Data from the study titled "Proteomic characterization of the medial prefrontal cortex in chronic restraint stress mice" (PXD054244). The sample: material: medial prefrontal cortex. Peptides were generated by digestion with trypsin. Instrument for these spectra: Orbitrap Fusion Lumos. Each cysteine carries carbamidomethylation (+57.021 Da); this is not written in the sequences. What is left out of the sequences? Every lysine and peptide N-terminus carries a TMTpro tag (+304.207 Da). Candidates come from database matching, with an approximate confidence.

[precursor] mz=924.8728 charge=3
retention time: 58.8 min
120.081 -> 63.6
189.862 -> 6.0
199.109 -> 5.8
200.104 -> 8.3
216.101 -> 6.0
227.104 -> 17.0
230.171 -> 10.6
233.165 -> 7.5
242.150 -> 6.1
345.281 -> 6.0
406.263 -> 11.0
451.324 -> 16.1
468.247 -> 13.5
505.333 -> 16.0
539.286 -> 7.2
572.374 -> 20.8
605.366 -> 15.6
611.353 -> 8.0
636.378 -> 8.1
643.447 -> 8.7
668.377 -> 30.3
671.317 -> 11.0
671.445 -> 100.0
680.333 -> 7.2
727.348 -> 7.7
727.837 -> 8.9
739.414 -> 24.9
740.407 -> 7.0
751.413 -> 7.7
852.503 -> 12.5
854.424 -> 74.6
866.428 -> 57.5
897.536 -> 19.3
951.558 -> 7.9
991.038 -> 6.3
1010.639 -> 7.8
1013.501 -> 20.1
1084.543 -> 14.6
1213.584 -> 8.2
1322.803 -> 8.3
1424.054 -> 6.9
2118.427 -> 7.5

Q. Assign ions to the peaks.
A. 451.324 -> y1; 611.353 -> y2; 668.377 -> y3; 739.414 -> y4; 852.503 -> y5; 951.558 -> y6; 572.374 -> b3; 671.445 -> b4; 897.536 -> b6; 1010.639 -> b7; 1322.803 -> b10; 643.447 -> a4; 242.150 -> int. IAG; 468.247 -> int. PEIQ; 539.286 -> int. PEIQA

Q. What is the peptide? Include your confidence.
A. GPIVPEIQALQEEIVIAGCK [99%]